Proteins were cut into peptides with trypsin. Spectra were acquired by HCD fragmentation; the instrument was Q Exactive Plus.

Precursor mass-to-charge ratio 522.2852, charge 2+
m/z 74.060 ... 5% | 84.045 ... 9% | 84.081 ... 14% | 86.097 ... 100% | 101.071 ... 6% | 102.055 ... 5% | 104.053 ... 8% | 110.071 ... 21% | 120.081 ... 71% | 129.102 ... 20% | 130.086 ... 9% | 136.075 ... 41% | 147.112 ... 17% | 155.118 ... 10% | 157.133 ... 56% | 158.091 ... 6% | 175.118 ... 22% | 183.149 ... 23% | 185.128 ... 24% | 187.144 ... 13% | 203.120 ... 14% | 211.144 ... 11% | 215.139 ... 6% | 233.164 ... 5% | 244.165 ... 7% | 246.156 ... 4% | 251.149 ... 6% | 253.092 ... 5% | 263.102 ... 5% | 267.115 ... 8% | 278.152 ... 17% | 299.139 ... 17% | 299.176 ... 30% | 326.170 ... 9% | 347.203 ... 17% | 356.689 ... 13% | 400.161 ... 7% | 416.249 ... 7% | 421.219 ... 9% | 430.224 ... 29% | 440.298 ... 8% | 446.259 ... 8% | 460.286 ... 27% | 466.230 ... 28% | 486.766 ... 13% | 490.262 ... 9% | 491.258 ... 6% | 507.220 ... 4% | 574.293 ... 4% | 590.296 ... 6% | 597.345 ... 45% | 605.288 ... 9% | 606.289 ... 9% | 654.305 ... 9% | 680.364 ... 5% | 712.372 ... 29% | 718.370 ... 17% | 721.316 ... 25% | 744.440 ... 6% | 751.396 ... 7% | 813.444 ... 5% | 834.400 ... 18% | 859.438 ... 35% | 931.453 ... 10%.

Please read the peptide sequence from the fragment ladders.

With m/z 522.2852 and charge 2+, the precursor has a neutral mass of 1042.556 Da.

y ladder (C-terminus first), start = water + proton (19.018):
y1 175.118: +156.100 = R
y2 246.156: +71.038 = A
y3 347.203: +101.047 = T
y4 460.286: +113.083 = L/I
y5 597.345: +137.059 = H
y6 712.372: +115.027 = D
y7 859.438: +147.066 = F
Remainder from the last y ion to MH+: 184.13 = a gap that could be A + L/I

From these steps alone: [gap 184.13]FDHLTAR. Any L could be I.

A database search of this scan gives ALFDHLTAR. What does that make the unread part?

Gap 184.13 -> AL (184.121)
The peptide's calculated mass is 1042.556 Da.

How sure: very high, 99%
Peak labels: 74.060 -> imm T; 86.097 -> imm L/I; 110.071 -> imm H; 120.081 -> imm F; 157.133 -> a(2); 158.091 -> y(1)-NH3; 175.118 -> y(1); 185.128 -> b(2); 187.144 -> internal LT-CO; 215.139 -> internal LT; 246.156 -> y(2); 251.149 -> internal HL; 253.092 -> internal DH; 263.102 -> internal FD; 299.176 -> y(5)(2+); 347.203 -> y(3); 356.689 -> y(6)(2+); 400.161 -> internal FDH; 421.219 -> y(7)-H2O(2+); 430.224 -> y(7)(2+); 460.286 -> y(4); 486.766 -> y(8)(2+); 597.345 -> y(5); 712.372 -> y(6); 859.438 -> y(7)